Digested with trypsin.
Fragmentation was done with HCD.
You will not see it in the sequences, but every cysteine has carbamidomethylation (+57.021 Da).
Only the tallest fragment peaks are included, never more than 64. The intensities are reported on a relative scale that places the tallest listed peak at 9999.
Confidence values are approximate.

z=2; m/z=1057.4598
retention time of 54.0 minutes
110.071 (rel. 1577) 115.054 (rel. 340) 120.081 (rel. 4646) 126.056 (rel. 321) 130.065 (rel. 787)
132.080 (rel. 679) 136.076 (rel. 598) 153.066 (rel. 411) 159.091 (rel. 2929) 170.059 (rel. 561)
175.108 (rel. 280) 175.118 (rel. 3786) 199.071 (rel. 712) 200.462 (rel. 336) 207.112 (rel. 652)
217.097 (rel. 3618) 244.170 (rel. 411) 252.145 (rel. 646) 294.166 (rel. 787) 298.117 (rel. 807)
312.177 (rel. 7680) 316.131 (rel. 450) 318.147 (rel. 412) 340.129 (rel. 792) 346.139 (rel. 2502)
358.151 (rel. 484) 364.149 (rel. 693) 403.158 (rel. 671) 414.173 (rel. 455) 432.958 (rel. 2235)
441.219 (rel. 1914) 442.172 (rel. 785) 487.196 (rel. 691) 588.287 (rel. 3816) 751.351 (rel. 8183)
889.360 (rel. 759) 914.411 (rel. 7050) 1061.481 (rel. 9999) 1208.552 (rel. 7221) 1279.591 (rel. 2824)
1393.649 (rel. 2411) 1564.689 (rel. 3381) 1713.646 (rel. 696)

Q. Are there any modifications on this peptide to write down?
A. No.

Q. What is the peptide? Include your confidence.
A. FSEWGNNAFFYYFEHR (confidence 0.99)

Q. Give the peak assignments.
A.
  175.12 y1 +R
  312.18 y2 +H
  441.22 y3 +E
  588.29 y4 +F
  751.35 y5 +Y
  914.41 y6 +Y
  1061.48 y7 +F
  1208.55 y8 +F
  1279.59 y9 +A
  1564.69 y12 +GNN
  364.15 b3 +FSE
  294.17 y2-H2O
  217.10 b2-H2O
  346.14 b3-H2O
  207.11 a2
  358.15 internal WGN
  403.16 internal SEW
  414.17 internal FEH
  110.07 imm(H)
  120.08 imm(F)
  136.08 imm(Y)
  159.09 imm(W)

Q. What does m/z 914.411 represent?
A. That's y6 at m/z 914.411, in other words the last 6 residues (YYFEHR), charge 1+.